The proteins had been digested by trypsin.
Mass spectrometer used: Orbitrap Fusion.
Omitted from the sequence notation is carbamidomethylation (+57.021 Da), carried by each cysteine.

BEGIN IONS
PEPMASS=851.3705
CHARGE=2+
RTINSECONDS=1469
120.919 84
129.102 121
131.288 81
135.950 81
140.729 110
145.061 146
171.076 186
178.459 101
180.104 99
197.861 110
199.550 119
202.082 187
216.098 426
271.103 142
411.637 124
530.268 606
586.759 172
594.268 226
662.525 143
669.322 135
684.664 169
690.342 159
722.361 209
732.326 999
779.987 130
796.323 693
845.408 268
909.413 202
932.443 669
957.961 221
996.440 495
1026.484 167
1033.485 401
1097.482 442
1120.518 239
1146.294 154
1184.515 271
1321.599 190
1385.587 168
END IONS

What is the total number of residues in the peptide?
A total of 17 residues.

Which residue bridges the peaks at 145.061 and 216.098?
The separation is 71.037, consistent with alanine (A) at residue mass 71.037.

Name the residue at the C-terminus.
Arginine [R].

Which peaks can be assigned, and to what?
  594.268 y5
  796.323 y7
  909.413 y8
  996.440 y9
  1097.482 y10
  1184.515 y11
  1385.587 y13
  145.061 b2
  216.098 b3
  530.268 y5-CH4SO
  732.326 y7-CH4SO
  845.408 y8-CH4SO
  932.443 y9-CH4SO
  1033.485 y10-CH4SO
  1120.518 y11-CH4SO
  1321.599 y13-CH4SO

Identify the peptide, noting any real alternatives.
{"SGATSNSTSISDGM[+15.9949]SQR": 0.99}